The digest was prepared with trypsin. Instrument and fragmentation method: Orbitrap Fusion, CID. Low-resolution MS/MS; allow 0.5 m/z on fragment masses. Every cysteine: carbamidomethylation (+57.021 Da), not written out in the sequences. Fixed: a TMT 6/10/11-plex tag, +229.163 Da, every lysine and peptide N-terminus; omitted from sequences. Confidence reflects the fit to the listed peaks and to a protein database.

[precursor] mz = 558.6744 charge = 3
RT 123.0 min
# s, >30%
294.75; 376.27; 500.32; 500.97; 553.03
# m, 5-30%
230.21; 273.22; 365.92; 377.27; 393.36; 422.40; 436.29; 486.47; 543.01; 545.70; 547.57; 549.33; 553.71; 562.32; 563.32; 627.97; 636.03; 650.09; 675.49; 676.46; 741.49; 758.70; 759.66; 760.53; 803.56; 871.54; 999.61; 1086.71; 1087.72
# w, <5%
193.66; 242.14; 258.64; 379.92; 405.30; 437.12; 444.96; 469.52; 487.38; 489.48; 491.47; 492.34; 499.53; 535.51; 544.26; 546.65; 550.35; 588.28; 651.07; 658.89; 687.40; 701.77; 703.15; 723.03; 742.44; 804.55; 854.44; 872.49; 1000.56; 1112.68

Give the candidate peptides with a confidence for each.
1) RSDGLLQLWK (confidence 0.99)

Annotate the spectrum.
376.27 [y1 +K] | 562.32 [y2 +W] | 675.49 [y3 +L] | 803.56 [y4 +Q] | 1086.71 [y7 +GLL] | 193.66 [b1++ +R] | 588.28 [b3 +SD] | 294.75 [b3++] | 379.92 [b5++ +GL] | 871.54 [b6 +L] | 436.29 [b6++] | 999.61 [b7 +Q] | 500.32 [b7++] | 1112.68 [b8 +L] | 650.09 [b9++ +W] | 553.03 [precursor-H2O+++] | 377.27 [y1 iso1] | 676.46 [y3 iso1] | 804.55 [y4 iso1] | 872.49 [b6 iso1] | 1000.56 [b7 iso1] | 1087.72 [y7 iso1]